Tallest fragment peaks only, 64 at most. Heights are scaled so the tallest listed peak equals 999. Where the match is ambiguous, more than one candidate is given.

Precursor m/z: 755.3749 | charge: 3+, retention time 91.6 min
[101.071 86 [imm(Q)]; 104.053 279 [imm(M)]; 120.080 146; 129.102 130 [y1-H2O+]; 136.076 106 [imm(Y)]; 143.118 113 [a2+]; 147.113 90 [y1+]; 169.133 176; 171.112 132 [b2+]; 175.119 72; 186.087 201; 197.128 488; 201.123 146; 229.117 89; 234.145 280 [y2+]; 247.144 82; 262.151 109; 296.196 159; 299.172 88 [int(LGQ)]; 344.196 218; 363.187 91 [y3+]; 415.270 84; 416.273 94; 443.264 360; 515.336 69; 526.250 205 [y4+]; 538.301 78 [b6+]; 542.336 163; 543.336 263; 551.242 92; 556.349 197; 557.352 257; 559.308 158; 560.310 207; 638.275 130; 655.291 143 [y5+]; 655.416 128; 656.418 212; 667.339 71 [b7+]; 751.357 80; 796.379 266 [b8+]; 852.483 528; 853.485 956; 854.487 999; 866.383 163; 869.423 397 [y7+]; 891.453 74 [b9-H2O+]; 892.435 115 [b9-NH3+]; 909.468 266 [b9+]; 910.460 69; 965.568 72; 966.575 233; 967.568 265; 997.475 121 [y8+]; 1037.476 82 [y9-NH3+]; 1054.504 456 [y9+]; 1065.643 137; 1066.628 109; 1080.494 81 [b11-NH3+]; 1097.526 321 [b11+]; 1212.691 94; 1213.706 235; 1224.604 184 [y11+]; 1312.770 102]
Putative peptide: LGPNGVEEIMGLGQITEYESK (99%)
Modifications: none
Calculated monoisotopic mass: 2263.1042 Da
Organism: Marchantia polymorpha
Precursor neutral mass: 2263.103 Da
Probable second peptide in the scan: VPVFVLPPVPDISK (2+), giving 197.128 b2+, 296.196 b3+, 443.264 b4+, 542.336 b5+, 559.308 y5+, 655.416 b6+, 852.483 y8+, 965.568 y9+

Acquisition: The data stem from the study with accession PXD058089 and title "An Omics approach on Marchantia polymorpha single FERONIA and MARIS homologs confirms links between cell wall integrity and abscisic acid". The sample derives from Marchantia polymorpha. The sample: run type: fraction series; material: thallus with rhizoids; pooled conditions: Tak-1, Tak-2, Mpfer-1, Mpmri-1; extract: strong cation exchange fractionation; fraction: SCX fraction 7. Digestion protease: trypsin. The instrument in this experiment was Q Exactive Plus; ions were fragmented by HCD.